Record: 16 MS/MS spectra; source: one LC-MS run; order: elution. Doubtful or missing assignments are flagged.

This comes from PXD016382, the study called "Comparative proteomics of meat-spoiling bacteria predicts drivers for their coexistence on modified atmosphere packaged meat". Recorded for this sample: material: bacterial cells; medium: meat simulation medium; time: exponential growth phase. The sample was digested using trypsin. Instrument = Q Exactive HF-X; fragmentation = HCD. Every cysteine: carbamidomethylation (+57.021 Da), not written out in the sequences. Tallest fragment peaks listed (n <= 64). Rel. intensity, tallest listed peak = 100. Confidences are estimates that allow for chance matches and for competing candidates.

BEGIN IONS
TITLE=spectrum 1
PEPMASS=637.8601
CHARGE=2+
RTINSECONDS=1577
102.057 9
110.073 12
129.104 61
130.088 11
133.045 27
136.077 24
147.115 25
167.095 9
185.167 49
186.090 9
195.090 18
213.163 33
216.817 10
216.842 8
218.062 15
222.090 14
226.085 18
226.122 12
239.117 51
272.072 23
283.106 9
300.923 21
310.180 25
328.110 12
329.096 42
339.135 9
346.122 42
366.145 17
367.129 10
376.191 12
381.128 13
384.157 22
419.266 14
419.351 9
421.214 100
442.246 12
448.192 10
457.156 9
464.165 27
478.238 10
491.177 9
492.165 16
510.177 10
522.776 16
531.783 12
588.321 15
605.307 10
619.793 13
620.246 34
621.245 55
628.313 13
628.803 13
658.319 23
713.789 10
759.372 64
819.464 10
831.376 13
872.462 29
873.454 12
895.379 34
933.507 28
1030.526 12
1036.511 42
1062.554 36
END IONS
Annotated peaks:
y1-H2O 129.104
a2 185.167
y10 1062.554
b2 213.163
y9 933.507
y1 147.115
y10-H2O(2+) 522.776
y11(2+) 588.321
y4 419.266
y10(2+) 531.783
y1-NH3 130.088
y8 819.464
imm(E) 102.057
Sequence: VLENTEAVSGKK (very strong, 99%)
PTMs: none
From protein: DNA polymerase I (polA, A0A1D2LXK9)
Protein's organism: Brochothrix thermosphacta

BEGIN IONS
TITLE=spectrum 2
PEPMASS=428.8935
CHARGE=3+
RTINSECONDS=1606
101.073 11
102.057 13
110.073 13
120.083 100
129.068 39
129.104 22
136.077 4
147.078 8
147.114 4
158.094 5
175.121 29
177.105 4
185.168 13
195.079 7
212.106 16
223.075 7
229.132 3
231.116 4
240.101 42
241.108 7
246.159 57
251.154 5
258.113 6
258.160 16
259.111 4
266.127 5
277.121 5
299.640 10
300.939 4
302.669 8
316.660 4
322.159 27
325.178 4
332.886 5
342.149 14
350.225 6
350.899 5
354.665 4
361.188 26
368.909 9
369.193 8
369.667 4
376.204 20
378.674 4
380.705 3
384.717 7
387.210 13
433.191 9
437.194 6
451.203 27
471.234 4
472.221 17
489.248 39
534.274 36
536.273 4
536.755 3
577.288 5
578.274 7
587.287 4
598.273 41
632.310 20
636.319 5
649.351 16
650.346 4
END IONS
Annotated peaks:
imm(F) 120.083
y2 246.159
y4 489.248
y1 175.121
y3 361.188
y4-NH3 472.221
b6 649.351
a2 185.168
imm(H) 110.073
imm(Q) 101.073
internal HQNG 437.194
b3 350.225
internal IH 251.154
y5 636.319
internal HQ 266.127
y1-NH3 158.094
b6(2+) 325.178
y4-H2O 471.234
y9(2+) 536.755
y2-NH3 229.132
Sequence: VIHQNGFQDAR (very strong, 99%)
PTMs: none

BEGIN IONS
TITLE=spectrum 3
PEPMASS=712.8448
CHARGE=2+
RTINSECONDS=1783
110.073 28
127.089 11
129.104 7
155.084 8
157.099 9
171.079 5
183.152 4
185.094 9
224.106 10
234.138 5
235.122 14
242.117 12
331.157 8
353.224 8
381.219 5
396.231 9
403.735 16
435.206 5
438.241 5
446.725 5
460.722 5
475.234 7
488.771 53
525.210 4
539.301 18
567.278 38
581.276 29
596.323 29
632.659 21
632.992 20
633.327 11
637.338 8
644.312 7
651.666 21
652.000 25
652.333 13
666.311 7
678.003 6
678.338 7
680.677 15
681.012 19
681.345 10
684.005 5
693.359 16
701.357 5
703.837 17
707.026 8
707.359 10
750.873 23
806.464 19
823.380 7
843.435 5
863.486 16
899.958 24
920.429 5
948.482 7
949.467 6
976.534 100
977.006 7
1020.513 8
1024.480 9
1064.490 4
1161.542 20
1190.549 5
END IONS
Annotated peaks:
imm(H) 110.073
prec-H2O(2+) 703.837
b2 235.122
b3-H2O 331.157
y11(2+) 644.312
y3 435.206
y10 1190.549
Sequence: HPNGENIIDCQK (strong, 90%)
PTMs: only the fixed ones

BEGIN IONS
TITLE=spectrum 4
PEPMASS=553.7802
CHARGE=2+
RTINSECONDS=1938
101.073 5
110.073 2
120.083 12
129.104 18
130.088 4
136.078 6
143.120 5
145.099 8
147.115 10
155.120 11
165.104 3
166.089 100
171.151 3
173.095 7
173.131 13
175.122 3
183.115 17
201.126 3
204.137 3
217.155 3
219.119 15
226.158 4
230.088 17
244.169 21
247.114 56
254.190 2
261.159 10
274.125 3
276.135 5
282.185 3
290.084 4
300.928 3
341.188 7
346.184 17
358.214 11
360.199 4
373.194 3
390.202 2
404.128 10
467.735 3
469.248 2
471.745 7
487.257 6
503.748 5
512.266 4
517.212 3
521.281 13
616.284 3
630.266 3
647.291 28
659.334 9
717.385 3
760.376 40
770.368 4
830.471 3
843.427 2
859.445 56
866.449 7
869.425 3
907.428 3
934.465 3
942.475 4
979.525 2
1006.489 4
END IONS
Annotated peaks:
y1-H2O 129.104
imm(F) 120.083
y1 147.115
y6 659.334
a2 145.099
b2 173.095
imm(Q) 101.073
y1-NH3 130.088
y7-NH3 770.368
y5 512.266
y2 204.137
y8(2+) 467.735
y8 934.465
imm(H) 110.073
Sequence: TAFQFGNHGK (strong, 90%)
PTMs: none
Probable second peptide in the scan: VM(ox)VICENPK, charge 2, m/z 553.28; its peaks: y2 244.169, b2 247.114, b3 346.184, y3 358.214, y4 487.257, y5 647.291, y6 760.376, y7 859.445, y8 1006.489

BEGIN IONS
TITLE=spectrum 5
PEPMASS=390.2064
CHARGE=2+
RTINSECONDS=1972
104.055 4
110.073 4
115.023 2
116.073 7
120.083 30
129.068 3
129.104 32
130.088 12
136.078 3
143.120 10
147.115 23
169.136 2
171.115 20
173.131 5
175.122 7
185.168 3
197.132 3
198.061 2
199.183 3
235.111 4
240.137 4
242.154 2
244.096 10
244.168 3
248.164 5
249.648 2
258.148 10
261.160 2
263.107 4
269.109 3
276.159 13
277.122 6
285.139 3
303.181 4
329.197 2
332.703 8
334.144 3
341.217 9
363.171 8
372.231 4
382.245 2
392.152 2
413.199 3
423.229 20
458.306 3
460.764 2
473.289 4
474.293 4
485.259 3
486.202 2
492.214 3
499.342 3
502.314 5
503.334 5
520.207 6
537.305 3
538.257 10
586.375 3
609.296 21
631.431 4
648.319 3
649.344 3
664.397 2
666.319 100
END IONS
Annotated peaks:
y6 666.319
y1-H2O 129.104
imm(F) 120.083
y1 147.115
y5 609.296
b2 171.115
y3 423.229
y2 276.159
y1-NH3 130.088
a2 143.120
y4 538.257
y2-H2O 258.148
internal GAD 244.096
internal FE 277.122
internal DF 263.107
internal DF-CO 235.111
internal ADF 334.144
internal GA 129.068
internal DFE 392.152
b3 242.154
Sequence: LGADFEK (very strong, 99%)
PTMs: none
From protein: Uncharacterized protein (BTBSAS_30072, A0A1D2K4H5)
Protein's organism: Brochothrix thermosphacta

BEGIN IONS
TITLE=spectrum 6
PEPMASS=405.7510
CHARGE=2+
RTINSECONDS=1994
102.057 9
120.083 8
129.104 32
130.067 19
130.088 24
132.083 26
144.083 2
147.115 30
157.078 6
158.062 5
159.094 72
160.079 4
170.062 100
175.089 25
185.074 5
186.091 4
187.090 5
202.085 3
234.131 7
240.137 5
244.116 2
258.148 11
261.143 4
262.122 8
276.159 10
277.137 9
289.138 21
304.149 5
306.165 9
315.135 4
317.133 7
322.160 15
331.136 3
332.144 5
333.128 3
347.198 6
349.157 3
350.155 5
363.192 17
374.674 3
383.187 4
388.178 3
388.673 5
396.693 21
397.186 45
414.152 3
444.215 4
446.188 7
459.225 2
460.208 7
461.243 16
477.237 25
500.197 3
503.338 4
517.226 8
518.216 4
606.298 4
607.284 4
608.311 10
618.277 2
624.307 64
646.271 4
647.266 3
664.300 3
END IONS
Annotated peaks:
y4 503.338
Sequence: (pyro)-QPVSLKR (weak, 60%)

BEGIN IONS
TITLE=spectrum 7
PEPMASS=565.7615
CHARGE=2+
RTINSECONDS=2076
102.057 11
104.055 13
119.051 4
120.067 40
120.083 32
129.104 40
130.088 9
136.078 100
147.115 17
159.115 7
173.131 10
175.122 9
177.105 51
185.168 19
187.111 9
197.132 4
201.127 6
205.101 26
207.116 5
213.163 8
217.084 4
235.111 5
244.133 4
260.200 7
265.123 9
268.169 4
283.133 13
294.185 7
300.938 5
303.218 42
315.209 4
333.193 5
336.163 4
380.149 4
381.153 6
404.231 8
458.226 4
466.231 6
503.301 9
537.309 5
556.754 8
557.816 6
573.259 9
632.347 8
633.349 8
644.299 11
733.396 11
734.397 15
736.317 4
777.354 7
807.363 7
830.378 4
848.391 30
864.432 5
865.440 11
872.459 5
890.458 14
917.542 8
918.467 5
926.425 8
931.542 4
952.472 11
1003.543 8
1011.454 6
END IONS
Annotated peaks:
imm(Y) 136.078
a2 177.105
y1 120.067
imm(F) 120.083
b8 848.391
b2 205.101
y2 283.133
y1-H2O 102.057
y2-H2O 265.123
prec-H2O(2+) 556.754
y8 926.425
b7 777.354
b9 1011.454
internal AY 235.111
internal AY-CO 207.116
b8-H2O 830.378
y3-H2O 336.163
internal DK 244.133
Sequence: GFADKEEAYT (strong, 90%)
PTMs: none

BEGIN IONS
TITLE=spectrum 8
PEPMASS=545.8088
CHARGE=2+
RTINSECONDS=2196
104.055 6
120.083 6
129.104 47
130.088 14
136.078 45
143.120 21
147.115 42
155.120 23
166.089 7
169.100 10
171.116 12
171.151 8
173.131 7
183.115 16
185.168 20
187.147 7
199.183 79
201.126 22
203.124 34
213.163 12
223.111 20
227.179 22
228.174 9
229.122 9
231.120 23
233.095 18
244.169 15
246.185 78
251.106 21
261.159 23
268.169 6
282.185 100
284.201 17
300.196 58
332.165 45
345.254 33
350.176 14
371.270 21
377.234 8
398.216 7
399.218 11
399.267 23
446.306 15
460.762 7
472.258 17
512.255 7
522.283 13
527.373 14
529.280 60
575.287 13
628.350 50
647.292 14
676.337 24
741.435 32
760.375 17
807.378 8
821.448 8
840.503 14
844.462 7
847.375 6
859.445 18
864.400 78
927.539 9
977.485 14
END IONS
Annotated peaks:
internal SVI-H2O 282.185
y5 529.280
internal SVI 300.196
y6 628.350
y1-H2O 129.104
b3-H2O 332.165
imm(Y) 136.078
y1 147.115
y7 741.435
internal SVIV 399.267
y2 261.159
b2 251.106
a2 223.111
b2-H2O 233.095
y4 472.258
b3 350.176
y8 840.503
y1-NH3 130.088
y9 927.539
y5-NH3 512.255
Sequence: YSVIVGPNNK (very strong, 99%)
PTMs: none
From protein: Uncharacterized protein (BTBSAS_210002, A0A1D2KLT0)
Protein's organism: Brochothrix thermosphacta

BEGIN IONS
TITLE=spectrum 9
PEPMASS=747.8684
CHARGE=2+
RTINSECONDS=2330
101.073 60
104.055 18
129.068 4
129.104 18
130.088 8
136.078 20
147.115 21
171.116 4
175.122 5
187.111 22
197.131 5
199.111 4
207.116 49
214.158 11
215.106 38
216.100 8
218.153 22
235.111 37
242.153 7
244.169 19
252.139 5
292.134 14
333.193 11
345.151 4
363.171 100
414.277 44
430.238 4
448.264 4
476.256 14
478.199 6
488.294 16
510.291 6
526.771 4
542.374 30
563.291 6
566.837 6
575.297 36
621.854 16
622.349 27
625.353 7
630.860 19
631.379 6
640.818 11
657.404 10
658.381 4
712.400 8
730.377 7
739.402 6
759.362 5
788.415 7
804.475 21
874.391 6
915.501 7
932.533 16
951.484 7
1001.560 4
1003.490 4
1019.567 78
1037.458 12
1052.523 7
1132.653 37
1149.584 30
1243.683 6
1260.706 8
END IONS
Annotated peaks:
b2 215.106
y9(2+) 575.297
y9 1149.584
a2 187.111
y1 147.115
imm(Y) 136.078
imm(M) 104.055
y1-H2O 129.104
y4 488.294
y10(2+) 640.818
y1-NH3 130.088
y5 625.353
y6 788.415
y8 1052.523
y7 951.484
y8(2+) 526.771
Sequence: DVMPTYYHNNLK (very strong, 99%)
PTMs: none
From protein: Uncharacterized protein (CNY62_02905, A0A291BW23)
Protein's organism: Brochothrix thermosphacta
Probable second peptide in the scan: AYQISQFDKPVAK, charge 2, m/z 747.91; its peaks: y2 218.153, b2 235.111, b3 363.171, y4 414.277, b4 476.256, y5 542.374, b5 563.291, y6 657.404, y7 804.475, y8 932.533, y9 1019.567, y10 1132.653, y11 1260.706

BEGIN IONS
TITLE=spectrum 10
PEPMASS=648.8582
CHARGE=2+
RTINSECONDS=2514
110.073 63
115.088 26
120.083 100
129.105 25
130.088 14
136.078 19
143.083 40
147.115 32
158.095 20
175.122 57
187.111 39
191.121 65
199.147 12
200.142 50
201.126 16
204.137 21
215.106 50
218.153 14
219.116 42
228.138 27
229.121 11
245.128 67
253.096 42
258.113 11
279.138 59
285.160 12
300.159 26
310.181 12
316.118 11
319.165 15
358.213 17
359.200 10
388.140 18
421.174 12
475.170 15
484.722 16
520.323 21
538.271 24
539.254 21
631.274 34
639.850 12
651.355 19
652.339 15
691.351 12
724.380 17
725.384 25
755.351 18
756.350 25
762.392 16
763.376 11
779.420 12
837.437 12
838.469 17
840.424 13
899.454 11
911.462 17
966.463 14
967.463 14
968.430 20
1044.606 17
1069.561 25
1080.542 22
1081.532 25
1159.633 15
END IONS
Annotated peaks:
imm(H) 110.073
y2-H2O 200.142
b2 253.096
y1 147.115
y1-H2O 129.105
y9 1044.606
y2-NH3 201.126
y10 1159.633
y2 218.153
b8+i 967.463
y1-NH3 130.088
b8 966.463
prec-H2O(2+) 639.850
b6-H2O 691.351
Sequence: HDIETLQELAK (strong, 90%)
PTMs: none
Probable second peptide in the scan: FASDVQLGYNGK, charge 2, m/z 649.83; its peaks: y2 204.137, b2 219.116, b4 421.174, y5 538.271, y6 651.355, y10 1080.542

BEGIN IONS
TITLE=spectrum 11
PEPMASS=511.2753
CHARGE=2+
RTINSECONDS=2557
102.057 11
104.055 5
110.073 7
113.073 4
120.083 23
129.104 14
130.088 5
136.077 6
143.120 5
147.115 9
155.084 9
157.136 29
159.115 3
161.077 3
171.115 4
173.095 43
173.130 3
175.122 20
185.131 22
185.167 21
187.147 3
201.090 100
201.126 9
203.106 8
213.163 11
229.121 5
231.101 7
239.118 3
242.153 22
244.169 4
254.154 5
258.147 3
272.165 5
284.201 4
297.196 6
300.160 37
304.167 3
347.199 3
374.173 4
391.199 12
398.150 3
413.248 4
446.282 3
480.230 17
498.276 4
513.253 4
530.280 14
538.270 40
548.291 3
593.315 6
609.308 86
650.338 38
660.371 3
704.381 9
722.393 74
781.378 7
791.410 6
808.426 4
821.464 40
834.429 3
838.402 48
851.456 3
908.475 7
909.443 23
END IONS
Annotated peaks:
b2 201.090
y5 609.308
y6 722.393
a2 173.095
y7 821.464
y4 538.270
b3 300.160
internal LA-CO 157.136
imm(F) 120.083
internal LA 185.131
internal VL-CO 185.167
y1 175.122
y3 391.199
internal VL 213.163
imm(E) 102.057
internal EV-CO 201.126
y6-H2O 704.381
internal EV 229.121
a3 272.165
y3-NH3 374.173
internal VLA 284.201
b4 413.248
y2 304.167
Sequence: AEVLAFSER (very strong, 99%)
PTMs: none

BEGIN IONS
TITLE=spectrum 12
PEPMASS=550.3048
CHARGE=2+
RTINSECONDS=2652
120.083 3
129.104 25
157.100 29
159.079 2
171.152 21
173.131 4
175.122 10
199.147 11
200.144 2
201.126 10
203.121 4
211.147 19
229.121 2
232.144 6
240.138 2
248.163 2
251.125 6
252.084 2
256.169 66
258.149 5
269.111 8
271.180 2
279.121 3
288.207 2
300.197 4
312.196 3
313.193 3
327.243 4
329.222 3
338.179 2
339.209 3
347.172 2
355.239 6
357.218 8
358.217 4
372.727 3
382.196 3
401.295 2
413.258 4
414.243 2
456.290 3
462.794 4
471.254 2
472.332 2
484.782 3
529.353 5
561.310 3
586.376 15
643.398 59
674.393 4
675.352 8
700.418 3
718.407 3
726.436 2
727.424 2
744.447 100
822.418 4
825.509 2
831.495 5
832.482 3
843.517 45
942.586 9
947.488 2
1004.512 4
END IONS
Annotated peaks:
y1-H2O 129.104
b2 269.111
y7 831.495
y8(2+) 484.782
y6 718.407
b3 382.196
y2 248.163
Sequence: MHILDEITK (strong, 90%)
PTMs: none
From protein: Large ribosomal subunit protein bL19 (rplS, A0A1D2L9U0)
Protein's organism: Brochothrix thermosphacta
Probable second peptide in the scan: GVVVTGGGALLR, charge 2, m/z 549.84; its peaks: b2 157.100, y1 175.122, b3 256.169, y2 288.207, b4 355.239, y3 401.295, b5 456.290, y4 472.332, y5 529.353, y6 586.376, y7 643.398, y8 744.447, y9 843.517, y10 942.586

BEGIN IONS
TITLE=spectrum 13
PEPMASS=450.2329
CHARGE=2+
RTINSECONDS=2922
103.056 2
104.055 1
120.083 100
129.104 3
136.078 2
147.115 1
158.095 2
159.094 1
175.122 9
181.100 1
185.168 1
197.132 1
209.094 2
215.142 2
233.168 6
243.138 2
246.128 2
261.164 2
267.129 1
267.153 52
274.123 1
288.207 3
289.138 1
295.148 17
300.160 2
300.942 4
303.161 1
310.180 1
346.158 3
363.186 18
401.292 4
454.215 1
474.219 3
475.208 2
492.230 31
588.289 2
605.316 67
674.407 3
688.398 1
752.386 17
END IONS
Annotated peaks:
imm(F) 120.083
y5 605.316
a2 267.153
y4 492.230
y3 363.186
b2 295.148
y6 752.386
y1 175.122
internal FI-CO 233.168
y3-NH3 346.158
y4-H2O 474.219
y1-NH3 158.095
internal FI 261.164
y4-NH3 475.208
internal IE 243.138
y5-NH3 588.289
internal IE-CO 215.142
internal IEG 300.160
y2-NH3 289.138
imm(M) 104.055
y5(2+) 303.161
Sequence: FFIEGMR (very strong, 99%)
PTMs: none

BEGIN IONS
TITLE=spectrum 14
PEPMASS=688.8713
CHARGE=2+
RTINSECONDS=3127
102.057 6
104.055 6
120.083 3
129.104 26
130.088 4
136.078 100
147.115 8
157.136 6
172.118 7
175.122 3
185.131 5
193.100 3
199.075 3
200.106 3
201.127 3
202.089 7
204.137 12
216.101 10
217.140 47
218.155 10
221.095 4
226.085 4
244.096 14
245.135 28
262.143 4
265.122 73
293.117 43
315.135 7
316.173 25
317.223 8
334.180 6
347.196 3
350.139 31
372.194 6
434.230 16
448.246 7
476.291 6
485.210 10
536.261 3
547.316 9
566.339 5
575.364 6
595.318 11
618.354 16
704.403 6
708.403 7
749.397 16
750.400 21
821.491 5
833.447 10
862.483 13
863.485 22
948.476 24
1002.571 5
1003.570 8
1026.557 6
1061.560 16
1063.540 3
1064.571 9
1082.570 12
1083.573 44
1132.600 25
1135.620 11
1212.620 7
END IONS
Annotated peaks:
a2 217.140
b2 245.135
y10 1132.600
b3 316.173
y8 948.476
y9 1061.560
y7 833.447
y4 476.291
imm(M) 104.055
y6 704.403
y5 575.364
imm(E) 102.057
y1 175.122
Sequence: MLALDEEVSTLR (very strong, 99%)
PTMs: none
From protein: ABC transporter ATP-binding protein (BTBSAS_140015, A0A1D2LAS6)
Protein's organism: Brochothrix thermosphacta
Probable second peptide in the scan: YEGYLMALSEAK, charge 2, m/z 687.84; its peaks: y1 147.115, y2 218.155, b2 293.117, y3 347.196, b3 350.139, y4 434.230, y5 547.316, y6 618.354, y7 749.397, y8 862.483, y10 1082.570

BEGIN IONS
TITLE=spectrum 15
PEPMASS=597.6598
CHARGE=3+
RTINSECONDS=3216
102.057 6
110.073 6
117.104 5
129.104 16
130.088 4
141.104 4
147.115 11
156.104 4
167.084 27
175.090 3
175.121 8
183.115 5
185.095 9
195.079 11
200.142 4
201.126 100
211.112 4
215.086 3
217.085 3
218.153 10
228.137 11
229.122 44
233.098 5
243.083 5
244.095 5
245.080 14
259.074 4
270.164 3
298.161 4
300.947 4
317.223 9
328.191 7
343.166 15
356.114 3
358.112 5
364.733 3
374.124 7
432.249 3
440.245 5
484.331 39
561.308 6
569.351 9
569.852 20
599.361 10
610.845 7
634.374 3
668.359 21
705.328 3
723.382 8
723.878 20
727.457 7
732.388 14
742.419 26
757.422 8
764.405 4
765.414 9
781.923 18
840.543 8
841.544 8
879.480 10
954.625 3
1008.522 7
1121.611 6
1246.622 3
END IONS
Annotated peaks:
a2 201.126
b2 229.122
y7 742.419
y12(2+) 668.359
y13-NH3(2+) 723.878
y14(2+) 781.923
y1-H2O 129.104
internal VQD 343.166
y13(2+) 732.388
internal VQ 228.137
y1 147.115
y8 879.480
y2 218.153
y3 317.223
y13-H2O(2+) 723.382
y11(2+) 610.845
y9 1008.522
b3 328.191
y10(2+) 561.308
imm(H) 110.073
y10 1121.611
imm(E) 102.057
internal QD 244.095
y8(2+) 440.245
y1-NH3 130.088
y2-H2O 200.142
b2-H2O 211.112
y4 432.249
Sequence: DIVQDVLEHPNVDVAK (strong, 90%)
PTMs: none
From protein: DNA mismatch repair protein MutL (mutL, A0A2X0S420)
Protein's organism: Brochothrix thermosphacta
Probable second peptide in the scan: EM(ox)DEEWLLKDPIVR, charge 3, m/z 596.97; its peaks: y1 175.121, y4 484.331, y5 599.361, y6 727.457, y7 840.543

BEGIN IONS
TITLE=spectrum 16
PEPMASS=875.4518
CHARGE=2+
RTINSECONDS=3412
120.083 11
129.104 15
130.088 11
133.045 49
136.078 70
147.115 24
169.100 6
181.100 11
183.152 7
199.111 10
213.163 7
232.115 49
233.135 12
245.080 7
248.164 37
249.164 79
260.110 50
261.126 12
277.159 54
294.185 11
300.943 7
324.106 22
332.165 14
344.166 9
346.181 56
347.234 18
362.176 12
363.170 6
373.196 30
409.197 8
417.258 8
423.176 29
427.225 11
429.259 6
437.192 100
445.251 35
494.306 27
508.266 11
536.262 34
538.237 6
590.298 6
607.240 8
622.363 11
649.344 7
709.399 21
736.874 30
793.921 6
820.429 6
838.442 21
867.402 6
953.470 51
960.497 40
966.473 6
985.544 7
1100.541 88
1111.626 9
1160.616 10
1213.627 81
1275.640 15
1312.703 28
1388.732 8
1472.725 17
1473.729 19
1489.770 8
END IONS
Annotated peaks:
imm(Y) 136.078
y7 960.497
y12-NH3(2+) 736.874
y1 147.115
y1-H2O 129.104
y10 1275.640
b3 362.176
b2 261.126
a2 233.135
y1-NH3 130.088
y9 1160.616
b3-H2O 344.166
y12 1489.770
y11 1388.732
y13(2+) 793.921
Sequence: YPTIDSLPYYNYIK (very strong, 98%)
PTMs: none
From protein: ATP-dependent helicase/nuclease subunit A (addA, A0A291KE63)
Protein's organism: Brochothrix thermosphacta
Probable second peptide in the scan: IYCVLFDESQFVTK, charge 2, m/z 874.93; its peaks: y2 248.164, b2 277.159, y3 347.234, b3 437.192, y4 494.306, b4 536.262, y5 622.363, b5 649.344, y6 709.399, y7 838.442, y8 953.470, y9 1100.541, y10 1213.627, y11 1312.703, y12 1472.725